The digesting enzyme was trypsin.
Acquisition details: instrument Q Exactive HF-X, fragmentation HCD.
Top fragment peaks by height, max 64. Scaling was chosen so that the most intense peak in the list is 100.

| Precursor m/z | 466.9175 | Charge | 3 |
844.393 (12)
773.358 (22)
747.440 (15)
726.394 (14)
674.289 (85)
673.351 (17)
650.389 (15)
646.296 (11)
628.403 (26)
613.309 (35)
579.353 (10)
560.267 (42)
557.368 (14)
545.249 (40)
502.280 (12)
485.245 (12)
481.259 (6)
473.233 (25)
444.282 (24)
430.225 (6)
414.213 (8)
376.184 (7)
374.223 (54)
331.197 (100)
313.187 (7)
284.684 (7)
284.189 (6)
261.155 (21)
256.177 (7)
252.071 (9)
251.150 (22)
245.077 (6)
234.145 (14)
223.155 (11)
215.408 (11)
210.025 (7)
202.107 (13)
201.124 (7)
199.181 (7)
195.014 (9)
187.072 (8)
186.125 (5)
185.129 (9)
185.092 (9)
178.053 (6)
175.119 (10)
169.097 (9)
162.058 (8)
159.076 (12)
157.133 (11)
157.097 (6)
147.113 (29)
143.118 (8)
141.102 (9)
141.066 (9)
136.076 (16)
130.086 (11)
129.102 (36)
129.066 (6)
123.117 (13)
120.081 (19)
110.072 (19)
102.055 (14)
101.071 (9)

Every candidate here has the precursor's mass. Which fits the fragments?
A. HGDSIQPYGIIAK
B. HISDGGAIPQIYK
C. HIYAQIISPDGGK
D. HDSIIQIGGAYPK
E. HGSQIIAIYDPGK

HIYAQIISPDGGK, listed as C. Looking at matched b and y ions, we get 1 for A, 3 for B, 11 for C, 1 for D and 1 for E.

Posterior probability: 99%
Interpreted peaks: 101.071 is immonium Q; 110.072 is immonium H; 129.102 is y1-H2O; 130.086 is y1-NH3; 136.076 is immonium Y; 147.113 is y1; 186.125 is y2-H2O; 223.155 is a2; 251.150 is b2; 261.155 is y3; 313.187 is AQI internal; 376.184 is y4; 414.213 is b3; 473.233 is y5; 485.245 is b4; 560.267 is y6; 613.309 is b5; 673.351 is y7; 726.394 is b6